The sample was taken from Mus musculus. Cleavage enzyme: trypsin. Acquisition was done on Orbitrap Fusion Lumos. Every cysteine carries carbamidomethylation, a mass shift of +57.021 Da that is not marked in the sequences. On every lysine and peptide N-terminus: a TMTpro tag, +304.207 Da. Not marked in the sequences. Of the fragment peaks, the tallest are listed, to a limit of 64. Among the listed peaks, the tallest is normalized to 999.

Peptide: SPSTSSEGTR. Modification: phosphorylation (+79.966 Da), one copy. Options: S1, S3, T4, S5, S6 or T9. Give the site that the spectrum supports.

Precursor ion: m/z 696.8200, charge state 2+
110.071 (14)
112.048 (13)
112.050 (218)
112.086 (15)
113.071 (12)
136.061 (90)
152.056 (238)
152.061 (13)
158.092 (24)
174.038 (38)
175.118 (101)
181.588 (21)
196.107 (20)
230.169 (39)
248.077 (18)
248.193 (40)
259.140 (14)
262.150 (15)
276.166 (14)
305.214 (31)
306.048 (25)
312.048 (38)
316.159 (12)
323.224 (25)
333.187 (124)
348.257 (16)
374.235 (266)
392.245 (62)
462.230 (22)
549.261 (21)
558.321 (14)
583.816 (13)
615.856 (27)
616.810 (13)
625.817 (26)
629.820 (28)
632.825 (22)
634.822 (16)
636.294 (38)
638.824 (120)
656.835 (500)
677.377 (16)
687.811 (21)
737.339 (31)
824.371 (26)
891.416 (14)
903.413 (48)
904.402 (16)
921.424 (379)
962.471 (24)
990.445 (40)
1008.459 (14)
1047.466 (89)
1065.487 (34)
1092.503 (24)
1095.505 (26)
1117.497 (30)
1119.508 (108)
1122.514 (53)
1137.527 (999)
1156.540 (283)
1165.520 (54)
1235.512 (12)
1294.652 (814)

The modification sits at S1, so the peptide is S[Phospho]PSTSSEGTR. Modification at S1 explains y8 at 824.371 and y9 at 921.424; modification at S3 does not. The signal assigned to y7 at 737.339, y8 at 824.371 and y9 at 921.424 is compatible with S1 and not with T4. Fits S1, not S5: y6 at 636.294, y7 at 737.339 and y9 at 921.424.

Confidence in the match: 99%
Fragment ions: imm. R-NH3 (112.086); y1-NH3 (158.092); y1 (175.118); y2-NH3 (259.140); y2 (276.166); tag ion (305.214); y3-NH3 (316.159); y3 (333.187); y4 (462.230); y5 (549.261); b3-H3PO4 (558.321); y6 (636.294); parent-H2O(2+) (687.811); y7 (737.339); y8 (824.371); y9-H2O (903.413); y9-NH3 (904.402); y9 (921.424); b7-H3PO4 (962.471)